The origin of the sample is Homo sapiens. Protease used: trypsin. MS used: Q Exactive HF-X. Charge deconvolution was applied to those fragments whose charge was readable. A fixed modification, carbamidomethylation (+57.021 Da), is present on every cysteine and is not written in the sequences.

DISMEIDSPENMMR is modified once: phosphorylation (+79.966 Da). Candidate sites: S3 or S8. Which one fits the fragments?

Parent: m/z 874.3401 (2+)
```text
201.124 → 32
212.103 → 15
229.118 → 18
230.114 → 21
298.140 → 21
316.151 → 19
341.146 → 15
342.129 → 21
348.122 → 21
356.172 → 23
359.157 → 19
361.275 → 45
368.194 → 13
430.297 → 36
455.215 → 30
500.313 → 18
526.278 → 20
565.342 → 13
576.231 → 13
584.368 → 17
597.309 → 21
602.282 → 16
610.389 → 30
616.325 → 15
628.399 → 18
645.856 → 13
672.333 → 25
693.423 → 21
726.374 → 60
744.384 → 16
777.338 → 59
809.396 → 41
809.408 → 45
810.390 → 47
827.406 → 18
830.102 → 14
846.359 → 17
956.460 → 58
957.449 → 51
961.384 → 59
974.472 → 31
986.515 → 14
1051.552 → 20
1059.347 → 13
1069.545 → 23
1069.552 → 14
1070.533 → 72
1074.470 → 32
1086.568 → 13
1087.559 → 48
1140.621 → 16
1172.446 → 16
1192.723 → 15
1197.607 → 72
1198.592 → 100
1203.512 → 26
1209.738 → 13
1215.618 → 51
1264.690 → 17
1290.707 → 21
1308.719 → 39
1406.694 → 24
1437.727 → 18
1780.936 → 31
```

So it is S8: DISMEIDS[Phospho]PENMMR. A fit to b3 at 316.151, b5 at 576.231 and y9 at 1172.446 is obtained with S8 and not with S3.

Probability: 99%
Annotated peaks: y6 = 777.34 | y9 = 1172.45 | b2 = 229.12 | b3 = 316.15 | b5 = 576.23 | y7-98 = 846.36 | y8-98 = 961.38 | y9-98 = 1074.47 | y10-98 = 1203.51 | b3-18 = 298.14 | a2 = 201.12